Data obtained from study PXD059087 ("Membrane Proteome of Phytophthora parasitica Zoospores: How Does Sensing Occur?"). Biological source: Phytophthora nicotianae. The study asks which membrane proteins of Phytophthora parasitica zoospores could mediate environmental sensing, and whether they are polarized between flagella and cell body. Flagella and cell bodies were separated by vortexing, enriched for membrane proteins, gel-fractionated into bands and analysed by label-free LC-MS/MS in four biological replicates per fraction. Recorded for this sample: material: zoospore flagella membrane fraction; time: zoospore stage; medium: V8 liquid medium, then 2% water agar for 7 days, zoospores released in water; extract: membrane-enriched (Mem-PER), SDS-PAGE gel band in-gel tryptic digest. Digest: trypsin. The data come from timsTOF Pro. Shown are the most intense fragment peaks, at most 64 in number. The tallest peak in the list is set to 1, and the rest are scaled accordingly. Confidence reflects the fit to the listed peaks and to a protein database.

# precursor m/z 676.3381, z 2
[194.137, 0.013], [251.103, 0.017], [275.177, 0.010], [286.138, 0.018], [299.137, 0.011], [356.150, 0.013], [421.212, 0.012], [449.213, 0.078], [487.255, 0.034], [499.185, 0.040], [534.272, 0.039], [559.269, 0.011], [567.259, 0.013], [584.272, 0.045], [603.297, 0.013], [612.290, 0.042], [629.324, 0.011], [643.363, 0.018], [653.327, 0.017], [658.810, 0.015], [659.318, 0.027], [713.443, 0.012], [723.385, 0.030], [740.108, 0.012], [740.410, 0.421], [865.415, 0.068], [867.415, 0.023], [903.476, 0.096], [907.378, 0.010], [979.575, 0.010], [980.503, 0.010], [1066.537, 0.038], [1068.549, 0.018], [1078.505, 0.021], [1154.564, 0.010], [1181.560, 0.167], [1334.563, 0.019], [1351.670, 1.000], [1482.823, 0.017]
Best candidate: GIDYYPRPN(deam)AGK (0.85)
PTMs: deamidation on N9
Formula: C61H90N16O19
Bonds covered: 8 of 11
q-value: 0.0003
Neutral mass: 1350.662 Da
Order not shown by the fragments: G1-I2, P8-N9, A10-G11
Ion assignments: [(275.177, "y3"), (286.138, "b3"), (421.212, "a4"), (449.213, "b4"), (487.255, "y5"), (603.297, "b11^2+"), (643.363, "y6"), (723.385, "y7-NH3"), (740.410, "y7"), (865.415, "b7"), (903.476, "y8"), (1066.537, "y9"), (1181.560, "y10"), (1351.670, "parent")]